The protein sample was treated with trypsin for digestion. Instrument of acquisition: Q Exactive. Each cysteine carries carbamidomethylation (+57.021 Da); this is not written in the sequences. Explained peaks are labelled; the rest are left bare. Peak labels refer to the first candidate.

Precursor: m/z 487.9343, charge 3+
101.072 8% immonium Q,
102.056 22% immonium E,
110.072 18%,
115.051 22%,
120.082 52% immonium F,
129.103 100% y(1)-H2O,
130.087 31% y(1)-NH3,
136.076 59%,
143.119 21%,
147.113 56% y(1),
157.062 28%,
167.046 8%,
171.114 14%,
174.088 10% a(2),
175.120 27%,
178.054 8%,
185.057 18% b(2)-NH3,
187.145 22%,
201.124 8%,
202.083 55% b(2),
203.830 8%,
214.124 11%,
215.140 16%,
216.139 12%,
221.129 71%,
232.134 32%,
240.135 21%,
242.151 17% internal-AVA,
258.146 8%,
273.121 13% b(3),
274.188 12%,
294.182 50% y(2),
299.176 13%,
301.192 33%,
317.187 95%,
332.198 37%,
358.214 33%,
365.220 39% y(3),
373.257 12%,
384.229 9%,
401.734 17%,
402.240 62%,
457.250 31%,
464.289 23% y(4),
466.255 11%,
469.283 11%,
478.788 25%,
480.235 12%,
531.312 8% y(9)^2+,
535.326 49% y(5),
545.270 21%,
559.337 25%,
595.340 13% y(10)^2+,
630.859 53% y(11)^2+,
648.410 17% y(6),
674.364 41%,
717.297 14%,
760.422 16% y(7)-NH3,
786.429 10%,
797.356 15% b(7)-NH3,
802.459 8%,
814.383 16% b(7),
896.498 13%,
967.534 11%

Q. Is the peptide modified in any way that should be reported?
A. No reportable modification.

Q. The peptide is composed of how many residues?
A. It contains 13 residues.

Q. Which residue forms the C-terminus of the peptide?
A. Lysine (K).

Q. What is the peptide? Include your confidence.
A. SNAQRQEIAVAFK
Conf.: 99%
Other candidates: n/a

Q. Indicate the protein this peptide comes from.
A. Annexin A5 (ANXA5, P81287), residues 46 to 58; the same sequence is also encoded elsewhere (other genes: 2).